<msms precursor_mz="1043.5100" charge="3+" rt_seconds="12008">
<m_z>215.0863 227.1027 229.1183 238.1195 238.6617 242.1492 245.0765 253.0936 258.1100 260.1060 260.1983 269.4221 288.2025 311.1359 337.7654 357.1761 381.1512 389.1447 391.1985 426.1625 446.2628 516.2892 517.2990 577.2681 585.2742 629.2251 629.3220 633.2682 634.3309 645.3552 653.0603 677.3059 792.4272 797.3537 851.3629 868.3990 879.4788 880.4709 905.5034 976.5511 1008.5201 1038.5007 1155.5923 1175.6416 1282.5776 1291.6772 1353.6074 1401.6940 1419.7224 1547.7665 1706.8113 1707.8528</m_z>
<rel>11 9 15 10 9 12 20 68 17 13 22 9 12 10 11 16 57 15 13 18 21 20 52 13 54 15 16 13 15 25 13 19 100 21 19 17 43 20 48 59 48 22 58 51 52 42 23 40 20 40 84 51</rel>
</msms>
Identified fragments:
- 260.1983: y2
- 446.2628: y4
- 517.2990: y5
- 645.3552: y6
- 792.4272: y7
- 905.5034: y8
- 976.5511: y9
- 1175.6416: y11
- 1547.7665: y14
- 585.2742: b5
- 797.3537: b7
- 868.3990: b8
- 1038.5007: b10
- 577.2681: b11^2+
- 1282.5776: b12
- 1353.6074: b13
- 677.3059: b13^2+
- 1401.6940: y13-NH3
- 851.3629: b8-NH3
- 633.2682: b12-NH3^2+
- 229.1183: internal-ID
- 242.1492: internal-AGI
- 245.0765: internal-DE
- 258.1100: internal-EQ
- 357.1761: internal-QVE
Interpretation: QANRDPDAGIDEAQVEQDAQALFQAGELK as its M+1 isotope
Confidence in the match: very likely
Mods: none; Chemical formula: C131H207N39O50; Theoretical neutral mass: 3126.4854 Da; Organism: Homo sapiens; Precursor neutral mass: 3127.508 Da (M+1 peak)

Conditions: The material is from Homo sapiens. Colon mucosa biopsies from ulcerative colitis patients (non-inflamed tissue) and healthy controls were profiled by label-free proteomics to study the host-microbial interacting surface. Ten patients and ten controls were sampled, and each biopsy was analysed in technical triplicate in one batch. The fragments were produced by HCD.